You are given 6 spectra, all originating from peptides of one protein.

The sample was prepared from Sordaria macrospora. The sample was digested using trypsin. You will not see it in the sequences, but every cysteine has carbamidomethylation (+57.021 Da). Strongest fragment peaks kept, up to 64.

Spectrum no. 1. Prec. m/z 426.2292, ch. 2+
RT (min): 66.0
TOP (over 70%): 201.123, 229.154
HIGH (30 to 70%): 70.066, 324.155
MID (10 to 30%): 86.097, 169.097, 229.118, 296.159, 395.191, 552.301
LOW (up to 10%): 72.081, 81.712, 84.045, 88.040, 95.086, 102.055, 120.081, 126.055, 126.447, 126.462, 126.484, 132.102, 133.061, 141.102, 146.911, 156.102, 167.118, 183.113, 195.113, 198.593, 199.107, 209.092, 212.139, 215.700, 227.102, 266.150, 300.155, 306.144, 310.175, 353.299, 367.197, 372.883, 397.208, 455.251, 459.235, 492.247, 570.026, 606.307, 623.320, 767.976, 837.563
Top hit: DIAPPEPL - high, 95%
Annotated peaks:
70.066 imm(P)
84.045 imm(E-H2O)
86.097 imm(L/I)
88.040 a1
102.055 imm(E)
132.102 y1
141.102 internal AP-CO
167.118 internal PP-CO
169.097 internal AP
195.113 internal PP
199.107 internal PE-CO
201.123 a2
209.092 internal PE-H2O
227.102 internal PE
229.118 b2
229.154 y2
266.150 internal APP
300.155 b3
306.144 internal PPE-H2O
324.155 internal PPE
395.191 internal APPE
397.208 b4
455.251 y4
552.301 y5

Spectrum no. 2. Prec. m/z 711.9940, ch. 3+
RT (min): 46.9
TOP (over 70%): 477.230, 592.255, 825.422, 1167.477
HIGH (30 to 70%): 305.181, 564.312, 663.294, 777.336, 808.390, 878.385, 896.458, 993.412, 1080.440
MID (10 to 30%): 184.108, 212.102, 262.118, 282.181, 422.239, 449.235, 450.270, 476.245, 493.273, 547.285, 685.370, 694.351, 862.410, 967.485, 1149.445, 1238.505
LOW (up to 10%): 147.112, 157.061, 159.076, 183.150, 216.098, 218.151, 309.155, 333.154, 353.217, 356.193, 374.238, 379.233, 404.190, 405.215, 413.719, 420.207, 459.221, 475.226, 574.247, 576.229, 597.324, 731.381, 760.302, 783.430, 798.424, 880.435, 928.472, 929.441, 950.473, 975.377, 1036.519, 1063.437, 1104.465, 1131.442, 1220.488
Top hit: NPPLAAFNAASSDTNAN(deam)GDGTK - very high, 99%
Annotated peaks:
147.112 y1
159.076 internal AS
184.108 a2
212.102 b2
216.098 internal TN
262.118 internal FN
282.181 internal PLA
305.181 y3
309.155 b3
333.154 internal AFN
353.217 internal PLAA
379.233 internal PPLA
404.190 internal AAFN
405.215 b4-NH3
420.207 y4
422.239 b4
450.270 internal PPLAA
459.221 y5-H2O
476.245 b5-NH3
477.230 y5
493.273 b5
547.285 b6-NH3
564.312 b6
574.247 y6-H2O
592.255 y6
663.294 y7
694.351 b7-NH3
760.302 y8-NH3
777.336 y8
808.390 b8-NH3
825.422 b8
878.385 y9
896.458 b9
950.473 b10-NH3
967.485 b10
993.412 y10
1036.519 b11-H2O
1080.440 y11
1149.445 y12-H2O
1167.477 y12
1220.488 y13-H2O
1238.505 y13

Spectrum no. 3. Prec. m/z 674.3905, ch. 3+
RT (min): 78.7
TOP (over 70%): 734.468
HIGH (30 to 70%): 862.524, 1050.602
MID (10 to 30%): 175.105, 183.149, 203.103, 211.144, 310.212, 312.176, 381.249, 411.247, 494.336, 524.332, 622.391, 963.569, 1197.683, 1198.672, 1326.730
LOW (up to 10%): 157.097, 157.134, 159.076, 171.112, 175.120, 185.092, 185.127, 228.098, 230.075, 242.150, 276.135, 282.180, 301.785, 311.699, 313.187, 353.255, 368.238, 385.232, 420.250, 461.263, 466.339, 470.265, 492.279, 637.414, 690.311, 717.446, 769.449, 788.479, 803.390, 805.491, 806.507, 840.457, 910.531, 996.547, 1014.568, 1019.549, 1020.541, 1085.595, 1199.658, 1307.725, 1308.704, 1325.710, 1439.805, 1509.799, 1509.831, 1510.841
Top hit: TTPLVALQFSTGAPLLVHR - very high, 99%
Annotated peaks:
157.134 internal AL-CO
159.076 internal TG
171.112 internal VA
175.105 a2
175.120 y1
183.149 internal PL-CO
185.092 b2-H2O
185.127 internal AL
203.103 b2
211.144 internal PL
242.150 internal LQ
276.135 internal QF
282.180 internal APL
310.212 internal PLV
312.176 y2
313.187 internal ALQ
381.249 internal PLVA
411.247 y3
494.336 internal PLVAL
524.332 y4
622.391 internal PLVALQ
637.414 y5
717.446 y6-NH3
734.468 y6
788.479 y7-NH3
805.491 y7
862.524 y8
963.569 y9
1050.602 y10
1197.683 y11
1307.725 y12-H2O
1308.704 y12-NH3
1325.710 y12
1509.831 y14
1510.841 y14 iso1

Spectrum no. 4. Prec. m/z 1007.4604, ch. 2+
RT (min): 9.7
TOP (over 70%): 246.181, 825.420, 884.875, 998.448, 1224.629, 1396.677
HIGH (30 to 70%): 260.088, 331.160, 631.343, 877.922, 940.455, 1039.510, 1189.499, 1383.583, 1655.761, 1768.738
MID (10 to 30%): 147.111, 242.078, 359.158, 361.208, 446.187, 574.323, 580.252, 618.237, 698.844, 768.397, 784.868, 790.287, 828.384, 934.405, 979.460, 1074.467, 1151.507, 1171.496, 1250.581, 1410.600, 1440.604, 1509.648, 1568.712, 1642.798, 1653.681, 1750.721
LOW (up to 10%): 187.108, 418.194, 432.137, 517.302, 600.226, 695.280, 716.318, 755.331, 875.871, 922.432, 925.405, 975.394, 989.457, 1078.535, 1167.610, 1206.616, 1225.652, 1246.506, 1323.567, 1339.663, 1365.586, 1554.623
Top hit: GSDVSGDGDGKVN(deam)GHGGGVDVK - very high, 99%
Annotated peaks:
147.111 y1
187.108 internal VS
242.078 b3-H2O
246.181 y2
260.088 b3
331.160 a4
359.158 b4
361.208 y3
418.194 a5
446.187 b5
517.302 y5
574.323 y6
600.226 b7-H2O
618.237 b7
631.343 y7
698.844 y15++
768.397 y8
784.868 y17++
790.287 b9
825.420 y9
828.384 y18++
875.871 b20-H2O++
877.922 y19++
884.875 b20++
922.432 y10-H2O
925.405 b21-H2O++
934.405 b21++
940.455 y10
975.394 b11
998.448 precursor-H2O++
1039.510 y11
1074.467 b12
1167.610 y12
1171.496 b13-H2O
1189.499 b13
1206.616 y13-H2O
1224.629 y13
1246.506 b14
1339.663 y14
1365.586 b15-H2O
1383.583 b15
1396.677 y15
1440.604 b16
1554.623 b18
1568.712 y17
1655.761 y18
1750.721 b20-H2O
1768.738 b20

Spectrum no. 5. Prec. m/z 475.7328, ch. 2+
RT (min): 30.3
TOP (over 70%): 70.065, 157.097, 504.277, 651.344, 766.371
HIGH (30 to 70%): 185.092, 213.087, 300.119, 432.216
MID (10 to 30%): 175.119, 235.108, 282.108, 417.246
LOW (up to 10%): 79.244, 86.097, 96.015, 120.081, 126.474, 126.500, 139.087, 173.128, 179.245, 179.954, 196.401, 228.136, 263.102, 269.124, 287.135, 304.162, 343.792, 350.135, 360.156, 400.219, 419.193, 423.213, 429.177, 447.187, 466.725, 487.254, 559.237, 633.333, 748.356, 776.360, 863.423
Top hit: SPDFSIER - very high, 99%
Annotated peaks:
70.065 imm(P)
86.097 imm(L/I)
120.081 imm(F)
157.097 a2
175.119 y1
185.092 b2
213.087 internal PD
235.108 internal FS
263.102 internal DF
282.108 b3-H2O
287.135 y2-NH3
300.119 b3
304.162 y2
350.135 internal DFS
360.156 internal PDF
400.219 y3-NH3
417.246 y3
419.193 a4
423.213 y7-H2O++
429.177 b4-H2O
432.216 y7++
447.187 b4
466.725 precursor-H2O++
487.254 y4-NH3
504.277 y4
633.333 y5-H2O
651.344 y5
748.356 y6-H2O
766.371 y6
863.423 y7

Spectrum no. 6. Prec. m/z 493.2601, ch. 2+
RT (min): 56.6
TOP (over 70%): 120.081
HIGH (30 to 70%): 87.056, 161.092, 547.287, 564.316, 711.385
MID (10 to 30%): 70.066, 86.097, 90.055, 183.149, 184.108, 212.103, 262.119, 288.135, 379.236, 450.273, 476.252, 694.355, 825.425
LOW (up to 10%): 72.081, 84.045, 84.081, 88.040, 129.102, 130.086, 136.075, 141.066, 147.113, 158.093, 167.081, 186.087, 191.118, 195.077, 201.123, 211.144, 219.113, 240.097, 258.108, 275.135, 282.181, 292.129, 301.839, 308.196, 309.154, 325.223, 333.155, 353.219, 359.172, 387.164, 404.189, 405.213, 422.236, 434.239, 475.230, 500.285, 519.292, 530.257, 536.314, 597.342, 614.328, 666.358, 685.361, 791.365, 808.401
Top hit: NPPLAAFNAA - very high, 99%
Annotated peaks:
70.066 imm(P)
86.097 imm(L/I)
87.056 a1
90.055 y1
120.081 imm(F)
158.093 internal NA-CO
161.092 y2
183.149 internal PL-CO
184.108 a2
186.087 internal NA
191.118 internal AF-CO
195.077 b2-NH3
211.144 internal PL
212.103 b2
219.113 internal AF
258.108 y3-NH3
262.119 internal FN
275.135 y3
282.181 internal PLA
292.129 b3-NH3
308.196 internal PPL
309.154 b3
333.155 internal AFN
353.219 internal PLAA
379.236 internal PPLA
405.213 b4-NH3
422.236 b4
450.273 internal PPLAA
476.252 b5-NH3
500.285 internal PLAAF
547.287 b6-NH3
564.316 b6
597.342 internal PPLAAF
614.328 internal PLAAFN
694.355 b7-NH3
711.385 b7
808.401 b8-NH3
825.425 b8

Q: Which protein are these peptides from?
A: BTB domain-containing protein (SMACR_07310, A0A8S8ZHR1).